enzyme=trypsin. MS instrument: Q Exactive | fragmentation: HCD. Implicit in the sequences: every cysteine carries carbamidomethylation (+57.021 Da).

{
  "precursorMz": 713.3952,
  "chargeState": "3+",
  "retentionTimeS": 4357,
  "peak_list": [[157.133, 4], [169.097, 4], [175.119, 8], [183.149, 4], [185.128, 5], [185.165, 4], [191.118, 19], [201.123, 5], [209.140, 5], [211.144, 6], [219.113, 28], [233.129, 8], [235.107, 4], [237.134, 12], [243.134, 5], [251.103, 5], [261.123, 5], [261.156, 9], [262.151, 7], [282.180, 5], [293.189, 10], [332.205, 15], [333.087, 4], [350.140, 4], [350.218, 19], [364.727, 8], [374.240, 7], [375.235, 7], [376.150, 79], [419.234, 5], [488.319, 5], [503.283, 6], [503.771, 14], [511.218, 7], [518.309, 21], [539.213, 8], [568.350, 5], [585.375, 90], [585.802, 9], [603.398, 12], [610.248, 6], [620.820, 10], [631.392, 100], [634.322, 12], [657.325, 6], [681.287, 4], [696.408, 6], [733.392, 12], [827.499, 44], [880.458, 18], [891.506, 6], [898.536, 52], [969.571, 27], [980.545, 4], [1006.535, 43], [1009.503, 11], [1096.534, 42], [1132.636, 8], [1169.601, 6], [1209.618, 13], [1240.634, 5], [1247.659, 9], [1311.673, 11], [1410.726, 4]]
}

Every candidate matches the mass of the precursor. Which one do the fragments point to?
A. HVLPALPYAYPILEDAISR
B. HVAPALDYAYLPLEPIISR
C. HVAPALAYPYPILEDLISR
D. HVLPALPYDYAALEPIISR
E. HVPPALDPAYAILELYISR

D, peptide HVLPALPYDYAALEPIISR. Compare the matched b and y ions: 11 for A, 9 for B, 5 for C, 24 for D and 4 for E.

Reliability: 99%
Peak identities: 157.133: AL-CO internal; 169.097: PA internal; 175.119: y1; 183.149: LP-CO internal; 185.128: AL internal; 201.123: IS internal; 209.140: a2; 211.144: LP internal; 233.129: PY-CO internal; 235.107: YA internal; 237.134: b2; 243.134: LE internal; 261.123: PY internal; 262.151: y2; 282.180: LPA internal; 293.189: y5^2; 332.205: b3-H2O; 350.218: b3; 364.727: b7^2; 375.235: y3; 376.150: PYD internal; 488.319: y4; 503.771: b9^2; 518.309: b5; 539.213: PYDY internal; 568.350: y5-NH3; 585.375: y5; 603.398: a6; 610.248: PYDYA internal; 620.820: b11^2; 631.392: b6; 657.325: PALPYD internal; 681.287: PYDYAA internal; 696.408: y6-H2O; 827.499: y7; 891.506: b8; 898.536: y8; 969.571: y9; 1006.535: b9; 1132.636: y10; 1169.601: b10; 1240.634: b11; 1247.659: y11; 1311.673: b12; 1410.726: y12